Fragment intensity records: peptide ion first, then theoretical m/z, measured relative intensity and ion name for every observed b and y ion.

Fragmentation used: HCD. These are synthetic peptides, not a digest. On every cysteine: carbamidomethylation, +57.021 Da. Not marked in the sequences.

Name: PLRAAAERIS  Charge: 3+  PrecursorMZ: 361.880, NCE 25
106.050	1	y1
219.645	1	b4²⁺
255.163	5	b5²⁺
290.682	1	b6²⁺
375.235	3	y3
433.254	3	b8²⁺
437.249	14	y8²⁺
493.791	100	y9²⁺
504.278	8	y4
509.319	3	b5
575.315	8	y5
646.352	2	y6
717.389	2	y7

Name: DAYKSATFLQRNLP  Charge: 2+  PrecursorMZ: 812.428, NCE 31
187.071	10	b2
350.135	12	b3
478.230	6	b4
499.299	9	y4
565.262	14	b5
627.357	17	y5
636.299	7	b6
637.864	30	y11²⁺
698.354	2	b12²⁺
719.396	10	y12²⁺
737.346	3	b7
740.441	19	y6
754.915	5	y13²⁺
884.415	1	b8
887.510	26	y7
988.557	36	y8
997.499	2	b9
1059.595	38	y9
1146.627	100	y10
1274.722	16	y11

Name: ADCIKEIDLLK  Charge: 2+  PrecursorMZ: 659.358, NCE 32
147.113	100	y1
187.071	10	b2
260.197	71	y2
347.102	81	b3
373.281	48	y3
460.186	14	b4
473.221	14	b8²⁺
488.308	24	y4
566.326	48	y9²⁺
588.281	5	b5
601.392	14	y5
623.839	19	y10²⁺
717.324	24	b6
730.435	29	y6
830.408	19	b7
858.529	52	y7
945.435	62	b8
971.614	19	y8
1058.519	38	b9
1171.603	10	b10